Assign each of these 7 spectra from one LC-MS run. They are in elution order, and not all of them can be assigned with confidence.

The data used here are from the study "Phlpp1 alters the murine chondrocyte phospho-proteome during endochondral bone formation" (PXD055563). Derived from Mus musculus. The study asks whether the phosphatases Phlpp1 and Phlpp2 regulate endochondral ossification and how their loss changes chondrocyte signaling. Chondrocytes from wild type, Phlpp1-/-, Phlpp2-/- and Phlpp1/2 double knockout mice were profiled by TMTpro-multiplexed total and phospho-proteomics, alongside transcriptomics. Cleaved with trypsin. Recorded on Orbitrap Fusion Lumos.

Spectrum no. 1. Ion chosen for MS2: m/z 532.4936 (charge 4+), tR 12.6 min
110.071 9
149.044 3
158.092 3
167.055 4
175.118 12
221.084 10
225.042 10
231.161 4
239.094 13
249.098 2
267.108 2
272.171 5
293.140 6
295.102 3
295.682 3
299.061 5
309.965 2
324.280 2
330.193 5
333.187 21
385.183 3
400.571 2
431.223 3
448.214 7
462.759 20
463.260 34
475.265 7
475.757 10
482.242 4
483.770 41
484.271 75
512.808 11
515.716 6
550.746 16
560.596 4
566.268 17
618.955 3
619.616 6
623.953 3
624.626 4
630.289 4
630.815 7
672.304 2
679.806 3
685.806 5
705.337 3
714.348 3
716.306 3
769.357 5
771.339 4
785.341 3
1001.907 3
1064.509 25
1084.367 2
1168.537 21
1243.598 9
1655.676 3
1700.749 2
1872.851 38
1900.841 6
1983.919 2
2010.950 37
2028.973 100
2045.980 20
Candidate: (tmtpro)-RES(ph)SDRENPSHDSAR
Certainty: near certain, 98%
Formula: C74[13C]7H133N28[15N]2O35P
Error: -0.5 ppm
Cleavages seen: 10 of 14
Interpreted peaks:
110.071 9 imm(H)
149.044 3 ?
158.092 3 y1-NH3
167.055 4 ?
175.118 12 y1
221.084 10 ?
225.042 10 ?
231.161 4 b1++
239.094 13 ?
249.098 2 ?
267.108 2 ?
272.171 5 ?
293.140 6 y5++
295.102 3 ?
295.682 3 b2++
299.061 5 ?
309.965 2 ?
324.280 2 ?
330.193 5 b3-H3PO4++
333.187 21 y3
385.183 3 y7++
400.571 2 ?
431.223 3 b5-H3PO4++
448.214 7 y4
462.759 20 ?
463.260 34 ?
475.265 7 ?
475.757 10 ?
482.242 4 ?
483.770 41 ?
484.271 75 ?
512.808 11 ?
515.716 6 ?
550.746 16 ?
560.596 4 ?
566.268 17 ?
618.955 3 ?
619.616 6 ?
623.953 3 ?
624.626 4 ?
630.289 4 ?
630.815 7 b8-H3PO4++
672.304 2 y6
679.806 3 b8++
685.806 5 y12++
705.337 3 ?
714.348 3 ?
716.306 3 ?
769.357 5 y7
771.339 4 ?
785.341 3 ?
1001.907 3 ?
1064.509 25 ?
1084.367 2 ?
1168.537 21 y10
1243.598 9 ?
1655.676 3 ?
1700.749 2 ?
1872.851 38 ?
1900.841 6 ?
1983.919 2 ?
2010.950 37 ?
2028.973 100 ?
2045.980 20 ?

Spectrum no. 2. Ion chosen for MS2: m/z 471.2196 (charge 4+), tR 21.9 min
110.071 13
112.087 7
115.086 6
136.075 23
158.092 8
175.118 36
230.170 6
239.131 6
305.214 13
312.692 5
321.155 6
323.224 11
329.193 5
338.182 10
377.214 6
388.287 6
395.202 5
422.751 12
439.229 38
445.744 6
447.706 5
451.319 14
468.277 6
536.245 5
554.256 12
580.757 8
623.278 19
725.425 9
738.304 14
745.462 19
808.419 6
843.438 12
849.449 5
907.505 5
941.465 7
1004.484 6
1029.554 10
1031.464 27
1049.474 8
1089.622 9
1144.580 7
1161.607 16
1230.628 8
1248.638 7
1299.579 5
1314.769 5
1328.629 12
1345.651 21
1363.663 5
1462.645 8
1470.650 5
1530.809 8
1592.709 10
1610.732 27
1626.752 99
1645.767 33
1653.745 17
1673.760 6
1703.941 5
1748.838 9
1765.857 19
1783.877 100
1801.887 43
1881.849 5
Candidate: (tmtpro)-YREHRDS(ph)DTYR
Certainty: near certain, 99%
Formula: C70[13C]7H118N23[15N]2O28P
Error: +0.1 ppm
Cleavages seen: 9 of 10
Interpreted peaks:
110.071 13 imm(H)
112.087 7 imm(R-NH3)
115.086 6 ?
136.075 23 imm(Y)
158.092 8 y1-NH3
175.118 36 y1
230.170 6 ?
239.131 6 ?
305.214 13 cleaved tag
312.692 5 b2++
321.155 6 y2-NH3
323.224 11 ?
329.193 5 ?
338.182 10 y2
377.214 6 b3++
388.287 6 ?
395.202 5 ?
422.751 12 ?
439.229 38 y3
445.744 6 b4++
447.706 5 y7-H3PO4++
451.319 14 ?
468.277 6 b1
536.245 5 y4-H2O
554.256 12 y4
580.757 8 y9-H3PO4++
623.278 19 y5-H3PO4
725.425 9 a3
738.304 14 y6-H3PO4
745.462 19 ?
808.419 6 ?
843.438 12 ?
849.449 5 ?
907.505 5 ?
941.465 7 ?
1004.484 6 ?
1029.554 10 b5-NH3
1031.464 27 y8-H3PO4
1049.474 8 ?
1089.622 9 ?
1144.580 7 b6-NH3
1161.607 16 b6
1230.628 8 b7-H3PO4
1248.638 7 ?
1299.579 5 ?
1314.769 5 ?
1328.629 12 ?
1345.651 21 b8-H3PO4
1363.663 5 ?
1462.645 8 ?
1470.650 5 ?
1530.809 8 ?
1592.709 10 ?
1610.732 27 ?
1626.752 99 ?
1645.767 33 ?
1653.745 17 ?
1673.760 6 ?
1703.941 5 ?
1748.838 9 ?
1765.857 19 ?
1783.877 100 ?
1801.887 43 ?
1881.849 5 prec

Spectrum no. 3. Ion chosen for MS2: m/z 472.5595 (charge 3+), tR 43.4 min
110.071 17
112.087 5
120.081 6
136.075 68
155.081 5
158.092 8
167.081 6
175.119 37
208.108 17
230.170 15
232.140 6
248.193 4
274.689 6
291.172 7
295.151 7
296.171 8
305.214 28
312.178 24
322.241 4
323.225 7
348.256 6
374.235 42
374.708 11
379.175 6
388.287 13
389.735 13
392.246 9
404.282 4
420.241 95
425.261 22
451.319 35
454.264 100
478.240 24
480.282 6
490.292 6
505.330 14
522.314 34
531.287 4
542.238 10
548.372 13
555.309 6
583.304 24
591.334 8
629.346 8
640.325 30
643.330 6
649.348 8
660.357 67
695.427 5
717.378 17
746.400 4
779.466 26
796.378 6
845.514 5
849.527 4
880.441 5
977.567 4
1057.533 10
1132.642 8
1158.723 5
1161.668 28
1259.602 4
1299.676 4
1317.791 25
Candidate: (tmtpro)-DYGSS(ph)PLHR
Certainty: near certain, 98%
Formula: C52[13C]7H92N15[15N]2O21P
Error: -0.0 ppm
Cleavages seen: 7 of 8
Interpreted peaks:
110.071 17 imm(H)
112.087 5 imm(R-NH3)
120.081 6 ?
136.075 68 imm(Y)
155.081 5 ?
158.092 8 y1-NH3
167.081 6 ?
175.119 37 y1
208.108 17 ?
230.170 15 ?
232.140 6 ?
248.193 4 ?
274.689 6 ?
291.172 7 ?
295.151 7 y2-NH3
296.171 8 y5-H3PO4++
305.214 28 cleaved tag
312.178 24 y2
322.241 4 ?
323.225 7 ?
348.256 6 ?
374.235 42 ?
374.708 11 ?
379.175 6 ?
388.287 13 ?
389.735 13 ?
392.246 9 a1
404.282 4 ?
420.241 95 b1
425.261 22 y3
451.319 35 ?
454.264 100 ?
478.240 24 ?
480.282 6 ?
490.292 6 ?
505.330 14 ?
522.314 34 y4
531.287 4 ?
542.238 10 ?
548.372 13 ?
555.309 6 a2
583.304 24 b2
591.334 8 y5-H3PO4
629.346 8 ?
640.325 30 b3
643.330 6 ?
649.348 8 ?
660.357 67 ?
695.427 5 ?
717.378 17 ?
746.400 4 ?
779.466 26 ?
796.378 6 b5-H3PO4
845.514 5 ?
849.527 4 ?
880.441 5 ?
977.567 4 ?
1057.533 10 ?
1132.642 8 ?
1158.723 5 ?
1161.668 28 ?
1259.602 4 ?
1299.676 4 ?
1317.791 25 ?

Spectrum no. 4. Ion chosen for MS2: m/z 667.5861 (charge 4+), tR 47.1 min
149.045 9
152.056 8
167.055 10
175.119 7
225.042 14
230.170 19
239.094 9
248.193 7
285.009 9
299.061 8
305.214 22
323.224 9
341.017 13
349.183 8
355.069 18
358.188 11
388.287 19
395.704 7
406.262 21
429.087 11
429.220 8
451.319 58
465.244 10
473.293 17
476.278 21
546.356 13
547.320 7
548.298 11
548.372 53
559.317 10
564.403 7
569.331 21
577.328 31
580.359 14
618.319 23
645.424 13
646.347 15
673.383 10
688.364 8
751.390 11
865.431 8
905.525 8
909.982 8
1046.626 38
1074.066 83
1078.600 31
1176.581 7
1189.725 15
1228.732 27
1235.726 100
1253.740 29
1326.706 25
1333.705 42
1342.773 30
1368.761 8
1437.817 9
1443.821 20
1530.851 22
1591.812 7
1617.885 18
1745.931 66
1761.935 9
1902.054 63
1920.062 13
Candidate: (tmtpro)-GGGTSSGGSSSTNS(ph)LTGSRPPK(tmtpro)
Certainty: likely, 80%
Could also be: (tmtpro)-GGGTSSGGSSST(ph)NSLTGSRPPK(tmtpro) [long shot, 5%]
Positional isomers that this scan does not fully resolve.
Interpreted peaks, taking the likeliest candidate:
149.045 9 ?
152.056 8 ?
167.055 10 ?
175.119 7 ?
225.042 14 ?
230.170 19 ?
239.094 9 ?
248.193 7 ?
285.009 9 ?
299.061 8 ?
305.214 22 cleaved tag
323.224 9 ?
341.017 13 ?
349.183 8 ?
355.069 18 ?
358.188 11 ?
388.287 19 ?
395.704 7 ?
406.262 21 ?
429.087 11 ?
429.220 8 ?
451.319 58 y1
465.244 10 ?
473.293 17 y6++
476.278 21 b3
546.356 13 ?
547.320 7 ?
548.298 11 ?
548.372 53 y2
559.317 10 b4-H2O
564.403 7 ?
569.331 21 ?
577.328 31 b4
580.359 14 y8++
618.319 23 ?
645.424 13 y3
646.347 15 b5-H2O
673.383 10 ?
688.364 8 ?
751.390 11 b6
865.431 8 b8
905.525 8 ?
909.982 8 y16-H3PO4++
1046.626 38 y7
1074.066 83 ?
1078.600 31 ?
1176.581 7 ?
1189.725 15 ?
1228.732 27 y9-H3PO4
1235.726 100 ?
1253.740 29 ?
1326.706 25 y9
1333.705 42 ?
1342.773 30 y10-H3PO4
1368.761 8 ?
1437.817 9 ?
1443.821 20 y11-H3PO4
1530.851 22 y12-H3PO4
1591.812 7 ?
1617.885 18 y13-H3PO4
1745.931 66 ?
1761.935 9 y15-H3PO4
1902.054 63 ?
1920.062 13 ?

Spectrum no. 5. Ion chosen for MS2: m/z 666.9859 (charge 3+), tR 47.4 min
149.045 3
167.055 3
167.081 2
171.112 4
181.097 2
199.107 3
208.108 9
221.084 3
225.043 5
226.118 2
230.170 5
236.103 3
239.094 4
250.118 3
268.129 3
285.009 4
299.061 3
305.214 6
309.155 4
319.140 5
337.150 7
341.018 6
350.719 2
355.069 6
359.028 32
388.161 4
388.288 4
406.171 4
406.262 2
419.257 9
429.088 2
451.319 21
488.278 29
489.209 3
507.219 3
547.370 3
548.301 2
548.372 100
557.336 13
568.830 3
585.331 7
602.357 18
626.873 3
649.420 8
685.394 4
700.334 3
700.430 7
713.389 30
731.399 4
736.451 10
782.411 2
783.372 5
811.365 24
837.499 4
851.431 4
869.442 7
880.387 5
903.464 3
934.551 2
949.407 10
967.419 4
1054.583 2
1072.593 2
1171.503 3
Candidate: (tmtpro)-NS(ph)PQSS(ph)PTSTPK(tmtpro)
Certainty: toss-up, 60%
Could also be: (tmtpro)-NS(ph)PQS(ph)SPTSTPK(tmtpro) [long shot, 35%]
Positional isomers that this scan does not fully resolve.
Interpreted peaks, taking the likeliest candidate:
149.045 3 ?
167.055 3 ?
167.081 2 ?
171.112 4 PT-CO internal
181.097 2 PT-H2O internal
199.107 3 PT internal
208.108 9 ?
221.084 3 ?
225.043 5 ?
226.118 2 PQ internal
230.170 5 ?
236.103 3 ?
239.094 4 ?
250.118 3 ?
268.129 3 ?
285.009 4 ?
299.061 3 ?
305.214 6 cleaved tag
309.155 4 ?
319.140 5 ?
337.150 7 ?
341.018 6 ?
350.719 2 ?
355.069 6 ?
359.028 32 ?
388.161 4 ?
388.288 4 ?
406.171 4 ?
406.262 2 ?
419.257 9 b1
429.088 2 ?
451.319 21 y1
488.278 29 b2-H3PO4
489.209 3 ?
507.219 3 ?
547.370 3 ?
548.301 2 ?
548.372 100 y2
557.336 13 ?
568.830 3 ?
585.331 7 b3-H3PO4
602.357 18 ?
626.873 3 ?
649.420 8 y3
685.394 4 ?
700.334 3 ?
700.430 7 ?
713.389 30 b4-H3PO4
731.399 4 ?
736.451 10 y4
782.411 2 ?
783.372 5 a4
811.365 24 b4
837.499 4 y5
851.431 4 ?
869.442 7 ?
880.387 5 b5-H2O
903.464 3 ?
934.551 2 y6
949.407 10 ?
967.419 4 b6-H3PO4
1054.583 2 ?
1072.593 2 ?
1171.503 3 ?

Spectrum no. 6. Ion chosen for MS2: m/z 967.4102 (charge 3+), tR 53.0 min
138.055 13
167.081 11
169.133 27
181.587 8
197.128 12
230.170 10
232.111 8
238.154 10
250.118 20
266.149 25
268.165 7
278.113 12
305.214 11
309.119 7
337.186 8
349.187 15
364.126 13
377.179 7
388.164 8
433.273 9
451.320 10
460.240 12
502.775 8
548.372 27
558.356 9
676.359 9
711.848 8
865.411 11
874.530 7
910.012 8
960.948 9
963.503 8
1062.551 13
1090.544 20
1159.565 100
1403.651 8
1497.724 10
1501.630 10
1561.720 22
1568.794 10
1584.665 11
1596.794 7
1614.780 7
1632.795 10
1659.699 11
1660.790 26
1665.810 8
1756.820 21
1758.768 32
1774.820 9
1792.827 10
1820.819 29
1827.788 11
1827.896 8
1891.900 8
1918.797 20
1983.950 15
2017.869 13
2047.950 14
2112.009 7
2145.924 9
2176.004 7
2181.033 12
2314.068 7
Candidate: (tmtpro)-QGADREES(ph)PM(ox)TGVC(cam)VQQS(ph)PVASS
Certainty: very likely, 95%
Formula: C104[13C]7H185N31[15N]2O49P2S2
Error: -0.1 ppm
Cleavages seen: 10 of 22
Interpreted peaks:
138.055 13 ?
167.081 11 ?
169.133 27 PV-CO internal
181.587 8 ?
197.128 12 PV internal
230.170 10 ?
232.111 8 ?
238.154 10 ?
250.118 20 ?
266.149 25 ?
268.165 7 PVA internal
278.113 12 ?
305.214 11 cleaved tag
309.119 7 ?
337.186 8 ?
349.187 15 ?
364.126 13 S(ph)PV internal
377.179 7 ?
388.164 8 C(cam)VQ internal
433.273 9 b1
451.320 10 ?
460.240 12 y5
502.775 8 ?
548.372 27 ?
558.356 9 ?
676.359 9 b4
711.848 8 ?
865.411 11 ?
874.530 7 ?
910.012 8 ?
960.948 9 ?
963.503 8 ?
1062.551 13 a7
1090.544 20 b7
1159.565 100 b8-H3PO4
1403.651 8 b10-H3PO4
1497.724 10 ?
1501.630 10 b10
1561.720 22 b12-H3PO4
1568.794 10 ?
1584.665 11 b11-H2O
1596.794 7 ?
1614.780 7 ?
1632.795 10 ?
1659.699 11 b12
1660.790 26 b13-H3PO4
1665.810 8 ?
1756.820 21 ?
1758.768 32 b13
1774.820 9 ?
1792.827 10 ?
1820.819 29 b14-H3PO4
1827.788 11 ?
1827.896 8 ?
1891.900 8 ?
1918.797 20 b14
1983.950 15 ?
2017.869 13 b15
2047.950 14 b16-H3PO4
2112.009 7 ?
2145.924 9 b16
2176.004 7 b17-H3PO4
2181.033 12 ?
2314.068 7 ?

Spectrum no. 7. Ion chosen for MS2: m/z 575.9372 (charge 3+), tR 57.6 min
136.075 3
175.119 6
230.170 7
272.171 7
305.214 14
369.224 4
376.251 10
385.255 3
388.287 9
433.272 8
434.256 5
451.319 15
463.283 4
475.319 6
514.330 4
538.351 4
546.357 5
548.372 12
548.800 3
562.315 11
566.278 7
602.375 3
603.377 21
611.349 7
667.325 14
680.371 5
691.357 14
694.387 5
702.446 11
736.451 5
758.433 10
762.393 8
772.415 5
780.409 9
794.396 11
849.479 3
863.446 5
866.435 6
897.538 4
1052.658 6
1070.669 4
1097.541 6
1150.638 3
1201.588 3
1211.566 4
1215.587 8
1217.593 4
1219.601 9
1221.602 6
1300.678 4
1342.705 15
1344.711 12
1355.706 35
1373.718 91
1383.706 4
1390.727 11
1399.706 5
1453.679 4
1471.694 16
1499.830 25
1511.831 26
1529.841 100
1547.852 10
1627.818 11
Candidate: (tmtpro)-AGEEAADS(ph)PELPR
Certainty: very likely, 90%
Formula: C63[13C]7H114N17[15N]2O29P
Error: -2.6 ppm
Cleavages seen: 9 of 12
Interpreted peaks:
136.075 3 ?
175.119 6 y1
230.170 7 ?
272.171 7 y2
305.214 14 cleaved tag
369.224 4 ?
376.251 10 b1
385.255 3 y3
388.287 9 ?
433.272 8 b2
434.256 5 ?
451.319 15 ?
463.283 4 ?
475.319 6 ?
514.330 4 ?
538.351 4 ?
546.357 5 ?
548.372 12 ?
548.800 3 ?
562.315 11 b3
566.278 7 ?
602.375 3 ?
603.377 21 ?
611.349 7 y5
667.325 14 ?
680.371 5 y6-H3PO4
691.357 14 b4
694.387 5 ?
702.446 11 ?
736.451 5 ?
758.433 10 ?
762.393 8 b5
772.415 5 ?
780.409 9 ?
794.396 11 ?
849.479 3 ?
863.446 5 ?
866.435 6 y8-H3PO4
897.538 4 ?
1052.658 6 ?
1070.669 4 ?
1097.541 6 ?
1150.638 3 ?
1201.588 3 ?
1211.566 4 ?
1215.587 8 ?
1217.593 4 ?
1219.601 9 ?
1221.602 6 ?
1300.678 4 ?
1342.705 15 ?
1344.711 12 ?
1355.706 35 ?
1373.718 91 ?
1383.706 4 ?
1390.727 11 ?
1399.706 5 ?
1453.679 4 ?
1471.694 16 ?
1499.830 25 ?
1511.831 26 ?
1529.841 100 ?
1547.852 10 ?
1627.818 11 ?